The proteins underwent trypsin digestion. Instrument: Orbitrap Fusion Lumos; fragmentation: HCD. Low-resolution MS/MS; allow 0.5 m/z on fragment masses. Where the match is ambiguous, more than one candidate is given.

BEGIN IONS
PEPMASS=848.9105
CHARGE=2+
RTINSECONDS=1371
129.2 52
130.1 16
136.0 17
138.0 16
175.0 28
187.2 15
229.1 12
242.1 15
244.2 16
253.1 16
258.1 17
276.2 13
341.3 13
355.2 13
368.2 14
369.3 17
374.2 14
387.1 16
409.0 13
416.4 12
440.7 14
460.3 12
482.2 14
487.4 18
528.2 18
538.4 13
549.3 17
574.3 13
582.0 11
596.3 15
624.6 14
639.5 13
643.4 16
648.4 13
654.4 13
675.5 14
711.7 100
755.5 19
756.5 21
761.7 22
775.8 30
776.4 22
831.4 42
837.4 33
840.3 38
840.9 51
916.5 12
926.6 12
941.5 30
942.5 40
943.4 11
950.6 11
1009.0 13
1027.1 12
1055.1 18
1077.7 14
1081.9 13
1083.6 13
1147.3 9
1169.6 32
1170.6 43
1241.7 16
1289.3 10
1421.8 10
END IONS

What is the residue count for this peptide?
Residue count: 15.

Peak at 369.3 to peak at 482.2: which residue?
A gap of 112.9 fits leucine or isoleucine (L/I), residue mass 113.1.

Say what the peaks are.
- y2, 276.2
- y4, 528.2
- y5, 643.4
- y6, 756.5
- y8, 942.5
- b3, 369.3
- b4, 482.2
- b7, 755.5
- b9, 941.5
- b11, 1169.6
- b13, 1421.8
- b13^2, 711.7
- b14^2, 775.8
- y2-H2O, 258.1
- y3-NH3, 374.2
- b2-NH3, 253.1
- a1, 129.2
- a2, 242.1
- a3, 341.3
- precursor-H2O^2, 840.3
- y8 M+1, 943.4

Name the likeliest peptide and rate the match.
RIVITGDADIDHDQE (0.99)